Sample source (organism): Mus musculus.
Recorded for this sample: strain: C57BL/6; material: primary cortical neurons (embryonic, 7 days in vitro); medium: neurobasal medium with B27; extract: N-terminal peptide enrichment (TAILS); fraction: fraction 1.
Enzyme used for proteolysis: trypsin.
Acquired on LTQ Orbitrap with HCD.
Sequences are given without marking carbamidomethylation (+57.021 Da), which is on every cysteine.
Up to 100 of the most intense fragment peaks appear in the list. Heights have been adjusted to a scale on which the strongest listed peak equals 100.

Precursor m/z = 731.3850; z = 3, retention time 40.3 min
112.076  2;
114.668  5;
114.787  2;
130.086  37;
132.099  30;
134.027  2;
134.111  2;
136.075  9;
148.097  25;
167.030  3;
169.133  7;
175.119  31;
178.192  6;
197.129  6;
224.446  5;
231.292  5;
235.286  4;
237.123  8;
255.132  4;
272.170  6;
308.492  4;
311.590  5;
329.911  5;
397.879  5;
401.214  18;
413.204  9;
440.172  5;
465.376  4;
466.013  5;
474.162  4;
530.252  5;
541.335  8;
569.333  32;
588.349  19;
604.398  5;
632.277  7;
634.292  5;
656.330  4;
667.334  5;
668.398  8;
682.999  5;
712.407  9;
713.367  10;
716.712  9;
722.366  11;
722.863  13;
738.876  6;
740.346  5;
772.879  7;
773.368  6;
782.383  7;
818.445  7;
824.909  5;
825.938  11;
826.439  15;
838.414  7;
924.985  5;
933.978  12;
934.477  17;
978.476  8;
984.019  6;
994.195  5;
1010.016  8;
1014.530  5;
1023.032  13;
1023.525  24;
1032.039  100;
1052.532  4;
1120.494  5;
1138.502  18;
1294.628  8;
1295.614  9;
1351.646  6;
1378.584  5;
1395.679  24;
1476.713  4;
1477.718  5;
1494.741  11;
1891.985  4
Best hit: [+28.0313]-TPVSEK[+28.0313]VTK[+28.0313]CCTESLVNR
Conf.: 90%
PTMs: dimethylation on the N-terminus, dimethylation on K6 and dimethylation on K9
Calculated mass: 2191.1341 Da
Backbone bonds with an ion: 11 of 17
Protein: Albumin (ALB, P02769)
Ion assignments: y17^2+ 1032.039, b1 130.086, PVSEK[+28.0313] internal 569.333, y1 175.119, y17-NH3^2+ 1023.525, y11 1395.679, y5 588.349, y7-NH3^2+ 401.214, y9 1138.502, y15^2+ 13C 934.477, y13^2+ 13C 826.439, y17-H2O^2+ 1023.032, y15^2+ 933.978, y12 1494.741, y13^2+ 825.938, PVSE internal 413.204, y8 978.476, PVSEK[+28.0313]V internal 668.398, y10 1294.628, PV-CO internal 169.133, y7 818.445, PV internal 197.129, y12-H2O^2+ 738.876, y9-H2O 1120.494, y12-NH3 1477.718